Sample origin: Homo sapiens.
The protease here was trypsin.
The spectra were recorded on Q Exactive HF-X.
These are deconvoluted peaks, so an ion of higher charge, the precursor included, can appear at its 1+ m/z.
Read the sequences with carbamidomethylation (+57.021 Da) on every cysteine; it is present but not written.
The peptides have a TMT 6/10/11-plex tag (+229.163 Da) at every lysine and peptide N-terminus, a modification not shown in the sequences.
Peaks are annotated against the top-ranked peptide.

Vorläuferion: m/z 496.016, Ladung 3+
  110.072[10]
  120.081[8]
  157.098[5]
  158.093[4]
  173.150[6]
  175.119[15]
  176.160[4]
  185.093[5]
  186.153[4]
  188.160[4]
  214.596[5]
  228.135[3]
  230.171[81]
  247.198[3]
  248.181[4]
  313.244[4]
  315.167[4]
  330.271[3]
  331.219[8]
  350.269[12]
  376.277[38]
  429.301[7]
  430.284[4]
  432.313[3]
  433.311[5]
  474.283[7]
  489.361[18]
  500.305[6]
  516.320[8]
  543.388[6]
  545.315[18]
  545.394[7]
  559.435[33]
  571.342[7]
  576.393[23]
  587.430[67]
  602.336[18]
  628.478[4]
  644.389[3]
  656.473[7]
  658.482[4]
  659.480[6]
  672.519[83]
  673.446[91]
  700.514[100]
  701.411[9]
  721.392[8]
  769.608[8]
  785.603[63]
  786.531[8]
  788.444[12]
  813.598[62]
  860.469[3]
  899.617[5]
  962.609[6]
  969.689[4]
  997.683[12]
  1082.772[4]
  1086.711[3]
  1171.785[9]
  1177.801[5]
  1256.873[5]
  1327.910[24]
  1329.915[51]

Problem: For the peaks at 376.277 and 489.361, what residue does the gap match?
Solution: A gap of 113.084 fits leucine or isoleucine (L/I), residue mass 113.084.

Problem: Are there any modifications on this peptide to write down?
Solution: Modifications to report: none.

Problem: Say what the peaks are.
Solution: internal PS-CO = 157.098 | internal PS = 185.093 | intact tag = 230.171 | y1 = 376.277 | y2 = 489.361 | a1 = 559.435 | y3 = 576.393 | b1 = 587.430 | a2 = 672.519 | y4 = 673.446 | b2 = 700.514 | a3 = 785.603 | y5 = 786.531 | b3 = 813.598 | y6 = 899.617 | a5 = 969.689 | b5 = 997.683

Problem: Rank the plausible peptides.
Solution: KLLPSLK
Estimated confidence: very strong, 99%

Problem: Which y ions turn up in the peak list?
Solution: y1, y2, y3, y4, y5 and y6.

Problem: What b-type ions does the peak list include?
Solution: b1, b2, b3 and b5.

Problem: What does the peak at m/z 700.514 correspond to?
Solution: Identity of m/z 700.514: b2 - the first 2 residues (KL), charge 1+.

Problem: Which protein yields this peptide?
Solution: Protein FAM118B (FAM118B, Q9BPY3), residues 30 to 36.